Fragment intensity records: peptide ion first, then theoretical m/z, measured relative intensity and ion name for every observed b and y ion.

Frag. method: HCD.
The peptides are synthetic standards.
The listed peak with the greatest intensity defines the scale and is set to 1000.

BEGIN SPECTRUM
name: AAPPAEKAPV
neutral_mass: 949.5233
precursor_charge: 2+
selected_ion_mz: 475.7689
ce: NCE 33
|m/e|INTENSITY|ion|
|:-:|:-:|:-:|
|143.081|30|b2|
|215.139|310|y2|
|240.134|30|b3|
|286.176|30|y3|
|356.205|400|y7(2+)|
|404.732|1000|y8(2+)|
|414.271|20|y4|
|543.314|20|y5|
|614.351|40|y6|
|711.404|180|y7|
|808.456|50|y8|
END SPECTRUM

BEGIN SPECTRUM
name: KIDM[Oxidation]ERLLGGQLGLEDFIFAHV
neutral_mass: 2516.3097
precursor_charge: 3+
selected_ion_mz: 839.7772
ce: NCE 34
|m/e|INTENSITY|ion|
|:-:|:-:|:-:|
|118.086|40|y1|
|242.186|70|b2|
|255.145|1000|y2|
|326.182|310|y3|
|357.213|90|b3|
|473.251|260|y4|
|508.284|40|b8(2+)|
|565.305|90|b10(2+)|
|586.335|80|y5|
|629.335|320|b11(2+)|
|685.877|130|b12(2+)|
|714.387|180|b13(2+)|
|733.403|110|y6|
|770.929|90|b14(2+)|
|835.451|80|b15(2+)|
|848.430|100|y7|
|892.964|280|b16(2+)|
|966.498|180|b17(2+)|
|977.473|120|y8|
|1015.560|40|b8|
|1023.040|60|b18(2+)|
|1072.582|40|b9|
|1090.557|40|y9|
|1129.603|80|b10|
|1132.093|60|b20(2+)|
|1138.573|60|y20(2+)|
|1147.578|170|y10|
|1257.662|80|b11|
|1260.662|30|y11|
END SPECTRUM

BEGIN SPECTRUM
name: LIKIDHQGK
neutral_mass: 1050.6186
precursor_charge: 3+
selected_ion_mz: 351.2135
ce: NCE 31
|m/e|INTENSITY|ion|
|:-:|:-:|:-:|
|147.113|630|y1|
|204.134|340|y2|
|227.175|80|b2|
|235.130|80|y4(2+)|
|332.193|270|y3|
|349.185|180|y6(2+)|
|413.233|830|y7(2+)|
|469.252|490|y4|
|469.775|180|y8(2+)|
|584.279|660|y5|
|697.363|1000|y6|
|825.458|150|y7|
END SPECTRUM

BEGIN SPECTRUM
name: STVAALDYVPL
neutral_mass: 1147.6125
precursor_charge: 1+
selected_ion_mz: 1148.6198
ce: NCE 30
|m/e|INTENSITY|ion|
|:-:|:-:|:-:|
|229.155|520|y2|
|288.155|370|b3|
|359.193|800|b4|
|430.230|1000|b5|
|543.314|360|b6|
|658.341|820|b7|
|821.404|270|b8|
END SPECTRUM

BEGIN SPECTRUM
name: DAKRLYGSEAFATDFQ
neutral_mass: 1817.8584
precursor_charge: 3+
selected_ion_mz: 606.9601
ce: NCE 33
|m/e|INTENSITY|ion|
|:-:|:-:|:-:|
|147.076|1000|y1|
|187.071|20|b2|
|294.145|210|y2|
|471.267|20|b4|
|510.759|50|b9(2+)|
|546.278|180|b10(2+)|
|619.812|120|b11(2+)|
|655.330|50|b12(2+)|
|705.854|20|b13(2+)|
|747.415|30|b6|
|763.368|100|b14(2+)|
|1020.511|30|b9|
|1091.548|50|b10|
END SPECTRUM

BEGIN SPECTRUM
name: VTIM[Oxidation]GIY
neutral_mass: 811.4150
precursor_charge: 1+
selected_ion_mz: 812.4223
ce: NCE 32
|m/e|INTENSITY|ion|
|:-:|:-:|:-:|
|182.081|237|y1|
|201.123|631|b2|
|295.165|184|y2|
|314.207|658|b3|
|352.187|79|y3|
|461.243|895|b4|
|499.222|395|y4|
|518.264|1000|b5|
|612.306|132|y5|
|631.348|290|b6|
END SPECTRUM

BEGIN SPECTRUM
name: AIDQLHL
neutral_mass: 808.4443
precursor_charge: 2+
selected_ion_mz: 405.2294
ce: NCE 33
|m/e|INTENSITY|ion|
|:-:|:-:|:-:|
|185.128|200|b2|
|269.161|1000|y2|
|382.245|170|y3|
|510.303|90|y4|
|625.330|770|y5|
|738.414|40|y6|
END SPECTRUM